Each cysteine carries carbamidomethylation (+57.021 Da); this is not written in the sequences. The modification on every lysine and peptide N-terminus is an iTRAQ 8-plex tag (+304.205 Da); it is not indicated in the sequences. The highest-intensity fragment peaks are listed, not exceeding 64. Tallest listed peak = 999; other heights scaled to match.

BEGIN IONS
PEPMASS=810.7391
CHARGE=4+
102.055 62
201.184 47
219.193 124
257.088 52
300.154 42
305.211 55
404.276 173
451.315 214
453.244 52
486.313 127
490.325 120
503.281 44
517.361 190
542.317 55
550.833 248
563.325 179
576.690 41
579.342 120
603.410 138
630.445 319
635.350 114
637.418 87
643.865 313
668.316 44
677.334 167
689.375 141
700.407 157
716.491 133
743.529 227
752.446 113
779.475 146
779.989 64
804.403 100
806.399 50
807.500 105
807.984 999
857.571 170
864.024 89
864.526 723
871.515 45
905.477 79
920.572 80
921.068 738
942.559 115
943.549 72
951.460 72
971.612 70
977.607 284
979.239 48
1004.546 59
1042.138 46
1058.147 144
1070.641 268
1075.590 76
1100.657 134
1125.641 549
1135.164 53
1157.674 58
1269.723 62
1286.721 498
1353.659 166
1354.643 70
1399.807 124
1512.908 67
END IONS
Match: VLLLNNEGEILIGKPYLDSVK, 0.99
PTMs: only the fixed ones | Chemical formula: C128[13C]21H251N34[15N]3O41 | Precursor error: -1.1 ppm | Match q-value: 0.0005 | Protein's organism: Phaeodactylum tricornutum
Matched peaks: imm(E) (102.055); int GEI (300.154); intact tag (305.211); b1 (404.276); y1 (451.315); int GK (490.325); b2 (517.361); y7^2 (563.325); y10^3 (576.690); int IGK (603.410); b3 (630.445); y3 (637.418); int LIGK (716.491); b4 (743.529); y4 (752.446); y8^2 (779.475); y9^2 (807.984); b5 (857.571); y10^2 (864.526); y11^2 (921.068); b6 (971.612); y12^2 (977.607); y13^2 (1042.138); b14^2 (1058.147); y14^2 (1070.641); b7 (1100.657); y7 (1125.641); y15^2 (1135.164); b8 (1157.674); b9 (1286.721); b10 (1399.807); b11 (1512.908)

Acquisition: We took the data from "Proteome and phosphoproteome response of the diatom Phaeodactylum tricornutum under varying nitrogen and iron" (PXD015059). The sample was prepared from Phaeodactylum tricornutum. Sample conditions: material: cells. Proteolysis was carried out with trypsin. The instrument in this experiment was LTQ Orbitrap Velos.